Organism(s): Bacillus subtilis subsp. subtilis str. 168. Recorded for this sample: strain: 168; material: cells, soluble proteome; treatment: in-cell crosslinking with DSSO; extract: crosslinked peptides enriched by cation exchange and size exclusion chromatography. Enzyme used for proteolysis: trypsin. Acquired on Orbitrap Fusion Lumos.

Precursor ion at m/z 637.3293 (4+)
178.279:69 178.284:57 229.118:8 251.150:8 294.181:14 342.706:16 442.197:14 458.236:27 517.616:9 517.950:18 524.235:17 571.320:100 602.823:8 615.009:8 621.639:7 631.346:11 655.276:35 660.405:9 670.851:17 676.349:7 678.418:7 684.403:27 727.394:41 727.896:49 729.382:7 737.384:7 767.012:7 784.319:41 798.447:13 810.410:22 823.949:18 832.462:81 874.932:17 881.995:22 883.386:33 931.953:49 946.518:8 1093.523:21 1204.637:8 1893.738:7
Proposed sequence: RTAEIINEYLHLPIVEMDDFK, 0.99
Modifications: none | Molecular formula: C115H180N28O35S | Bonds covered: 13 of 20 | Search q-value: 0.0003 | Measured neutral mass: 2545.288 Da
Annotation:
- 294.181: y2
- 524.235: y4
- 655.276: y5
- 784.319: y6
- 883.386: y7
- 442.197: y7++
- 1093.523: y9
- 810.410: y13++
- 874.932: y14++
- 931.953: y15++
- 621.639: y15+++
- 458.236: b4
- 571.320: b5
- 684.403: b6
- 342.706: b6++
- 798.447: b7
- 670.851: b11++
- 727.394: b12++
- 517.616: b13+++
- 832.462: b14++
- 881.995: b15++
- 946.518: b16++
- 631.346: b16+++
- 823.949: b14-NH3++
- 229.118: int(VE)
- 251.150: int(LH)
- 727.896: b12++ isotope